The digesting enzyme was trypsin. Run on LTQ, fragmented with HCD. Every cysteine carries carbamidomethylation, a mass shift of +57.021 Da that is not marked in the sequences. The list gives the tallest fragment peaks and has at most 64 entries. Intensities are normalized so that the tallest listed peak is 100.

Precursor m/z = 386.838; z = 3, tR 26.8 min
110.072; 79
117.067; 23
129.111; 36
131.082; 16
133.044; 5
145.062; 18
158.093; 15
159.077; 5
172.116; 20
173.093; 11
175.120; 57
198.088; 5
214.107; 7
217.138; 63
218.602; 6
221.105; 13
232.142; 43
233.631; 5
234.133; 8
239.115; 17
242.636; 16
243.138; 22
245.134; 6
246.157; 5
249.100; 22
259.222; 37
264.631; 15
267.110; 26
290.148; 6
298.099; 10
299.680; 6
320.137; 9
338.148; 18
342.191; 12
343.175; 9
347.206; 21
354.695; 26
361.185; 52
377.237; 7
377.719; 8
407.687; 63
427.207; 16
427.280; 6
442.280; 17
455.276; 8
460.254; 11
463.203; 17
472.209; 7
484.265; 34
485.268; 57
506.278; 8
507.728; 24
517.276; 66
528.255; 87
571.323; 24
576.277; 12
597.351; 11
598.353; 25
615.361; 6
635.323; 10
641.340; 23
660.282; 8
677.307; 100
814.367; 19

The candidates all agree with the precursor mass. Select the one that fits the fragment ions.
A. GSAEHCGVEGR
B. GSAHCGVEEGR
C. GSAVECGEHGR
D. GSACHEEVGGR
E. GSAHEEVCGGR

Answer: A
b and y ion matches: 11 for A, 6 for B, 5 for C, 6 for D and 6 for E.

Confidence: 0.99
Fragment assignments:
mz,ion
110.07,imm H
117.07,a(2)
131.08,int. SA-CO
133.04,imm C(cam)
145.06,b(2)
158.09,y(1)-NH3
159.08,int. SA
175.12,y(1)
198.09,b(3)-H2O
232.14,y(2)
239.12,int. EH-CO
249.10,int. EH-H2O
267.11,int. EH
298.10,int. HC
320.14,int. AEH-H2O
338.15,int. AEH
343.18,y(3)-H2O
361.19,y(3)
407.69,y(7)++
460.25,y(4)
463.20,y(8)-H2O++
472.21,y(8)++
507.73,y(9)++
517.28,y(5)
660.28,y(6)-NH3
677.31,y(6)
814.37,y(7)